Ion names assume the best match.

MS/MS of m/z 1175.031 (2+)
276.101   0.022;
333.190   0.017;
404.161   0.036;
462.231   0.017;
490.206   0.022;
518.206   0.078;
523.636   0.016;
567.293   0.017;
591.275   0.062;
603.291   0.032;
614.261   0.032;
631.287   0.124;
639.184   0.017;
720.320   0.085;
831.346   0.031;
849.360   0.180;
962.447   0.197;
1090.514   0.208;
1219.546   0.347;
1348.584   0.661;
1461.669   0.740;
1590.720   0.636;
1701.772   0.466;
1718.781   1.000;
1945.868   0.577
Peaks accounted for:
276.101 → b2
333.190 → y3
404.161 → b3
462.231 → y4
490.206 → a4
518.206 → b4
567.293 → b5-CH4SO
591.275 → y5
603.291 → a5
614.261 → b5-NH3
631.287 → b5
720.320 → y6
831.346 → y7-H2O
849.360 → y7
962.447 → y8
1090.514 → y9
1219.546 → y10
1348.584 → y11
1461.669 → y12
1590.720 → y13
1701.772 → y14-NH3
1718.781 → y14
Likeliest peptide: M[Oxidation]QQNIQELEEQLEEEESAR
Probability correct: 0.99
Modified residues: oxidation on M1 | Formula: C94H153N27O41S | Calculated monoisotopic mass: 2348.0438 Da | Cleavages seen: 15 of 18 | Observed mass: 2348.047 Da

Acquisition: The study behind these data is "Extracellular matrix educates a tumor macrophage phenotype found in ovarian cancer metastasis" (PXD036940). This one is from Homo sapiens. Sample conditions: clinical group: ovarian cancer metastasis; extract: ECM enrichment, urea solubilization, trypsin digest. Protein cleavage by trypsin. What were the spectra measured on? Q Exactive.